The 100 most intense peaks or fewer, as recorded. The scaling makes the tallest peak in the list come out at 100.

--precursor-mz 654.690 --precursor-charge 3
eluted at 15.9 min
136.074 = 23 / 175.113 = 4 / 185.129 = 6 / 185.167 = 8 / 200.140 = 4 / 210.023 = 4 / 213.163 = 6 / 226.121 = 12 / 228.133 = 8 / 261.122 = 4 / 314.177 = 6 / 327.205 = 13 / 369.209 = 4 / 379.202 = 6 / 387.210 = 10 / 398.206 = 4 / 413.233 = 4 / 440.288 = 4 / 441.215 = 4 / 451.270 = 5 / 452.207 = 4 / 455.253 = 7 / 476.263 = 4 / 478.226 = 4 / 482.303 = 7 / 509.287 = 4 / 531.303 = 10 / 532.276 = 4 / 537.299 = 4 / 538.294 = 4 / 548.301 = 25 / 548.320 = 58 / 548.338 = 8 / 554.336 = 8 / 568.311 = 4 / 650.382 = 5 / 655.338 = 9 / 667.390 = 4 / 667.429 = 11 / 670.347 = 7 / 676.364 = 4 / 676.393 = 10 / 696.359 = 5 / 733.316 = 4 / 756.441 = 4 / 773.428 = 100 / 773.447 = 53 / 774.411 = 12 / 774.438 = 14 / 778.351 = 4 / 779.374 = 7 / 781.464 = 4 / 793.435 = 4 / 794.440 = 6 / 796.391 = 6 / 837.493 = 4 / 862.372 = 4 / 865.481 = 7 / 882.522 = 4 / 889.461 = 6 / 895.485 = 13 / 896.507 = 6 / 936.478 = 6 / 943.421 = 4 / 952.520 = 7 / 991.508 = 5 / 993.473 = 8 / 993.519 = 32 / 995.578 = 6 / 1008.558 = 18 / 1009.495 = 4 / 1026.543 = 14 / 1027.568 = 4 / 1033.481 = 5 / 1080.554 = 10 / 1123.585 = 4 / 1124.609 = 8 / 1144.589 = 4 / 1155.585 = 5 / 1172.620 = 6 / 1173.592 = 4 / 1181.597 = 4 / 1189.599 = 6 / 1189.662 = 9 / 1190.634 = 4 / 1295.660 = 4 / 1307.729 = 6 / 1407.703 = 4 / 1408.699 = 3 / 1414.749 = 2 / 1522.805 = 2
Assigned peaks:
  451.270 y(3) +YLR
  548.320 y(4) +P
  676.393 y(5) +Q
  773.428 y(6) +P
  936.478 y(7) +Y
  993.519 y(8) +G
  1080.554 y(9) +S
  1181.597 y(10) +T
  1295.660 y(11) +N
  213.163 b(2) +LV
  327.205 b(3) +N
  440.288 b(4) +L
  554.336 b(5) +N
  667.429 b(6) +L
  781.464 b(7) +N
  882.522 b(8) +T
  1026.543 b(10) +SG
  1189.599 b(11) +Y
  1414.749 b(13) +PQ
  531.303 y(4)-NH3
  532.276 y(9)-NH3^2
  696.359 y(12)-NH3^2
  537.299 b(5)-NH3
  650.382 b(6)-NH3
  865.481 b(8)-NH3
  952.520 b(9)-NH3
  1008.558 b(10)-H2O
  1172.620 b(11)-NH3
  185.167 a(2)
  226.121 int. PQ
  136.074 immonium Y
  774.438 y(6) isotope
Peptide matches:
1. LVNLNLNTSGYPQPYLR (confident)
Modified residues: none
Formula: C89H140N24O26
Theoretical neutral mass: 1961.0371 Da
Matched intensity: 52%
Bond coverage: 13 of 16
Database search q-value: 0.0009
Observed mass: 1961.048 Da
Order not fixed by the main ion series: L1-V2, Y15-R17

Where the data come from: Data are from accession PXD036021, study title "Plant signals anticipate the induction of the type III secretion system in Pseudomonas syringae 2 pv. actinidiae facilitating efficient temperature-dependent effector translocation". The biological material was derived from Pseudomonas syringae. The proteins were cleaved with trypsin. These spectra were measured on TripleTOF 5600.